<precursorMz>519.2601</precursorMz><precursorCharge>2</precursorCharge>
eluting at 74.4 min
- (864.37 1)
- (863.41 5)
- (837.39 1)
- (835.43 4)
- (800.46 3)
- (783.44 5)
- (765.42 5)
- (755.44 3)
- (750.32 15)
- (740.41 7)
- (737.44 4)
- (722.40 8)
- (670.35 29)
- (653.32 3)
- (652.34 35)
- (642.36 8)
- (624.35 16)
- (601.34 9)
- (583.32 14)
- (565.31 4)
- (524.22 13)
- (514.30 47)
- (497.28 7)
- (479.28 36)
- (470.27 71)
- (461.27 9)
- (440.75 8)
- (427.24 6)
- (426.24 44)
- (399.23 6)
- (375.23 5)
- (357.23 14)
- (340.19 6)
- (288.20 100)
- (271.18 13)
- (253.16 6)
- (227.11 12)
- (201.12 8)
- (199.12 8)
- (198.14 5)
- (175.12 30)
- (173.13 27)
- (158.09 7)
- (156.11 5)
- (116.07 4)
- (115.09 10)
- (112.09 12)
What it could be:
- LSS(+79.97)RPELR: 0.70
Observed mass: 1036.506 Da
Ion assignments: 112.09 is Imm-R-NH3; 158.09 is y1-NH3; 173.13 is a2; 175.12 is y1; 201.12 is b2; 271.18 is y2-NH3; 288.20 is y2; 340.19 is int PEL; 399.23 is y3-H2O; 426.24 is b4-H3PO4; 470.27 is precursor-H3PO4++; 497.28 is y4-NH3; 514.30 is y4; 524.22 is b4; 652.34 is b6-H3PO4; 750.32 is b6; 765.42 is b7-H3PO4; 837.39 is y6; 863.41 is b7

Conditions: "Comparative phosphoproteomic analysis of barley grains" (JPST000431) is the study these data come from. Protease used: trypsin. Which instrument? TripleTOF 5600.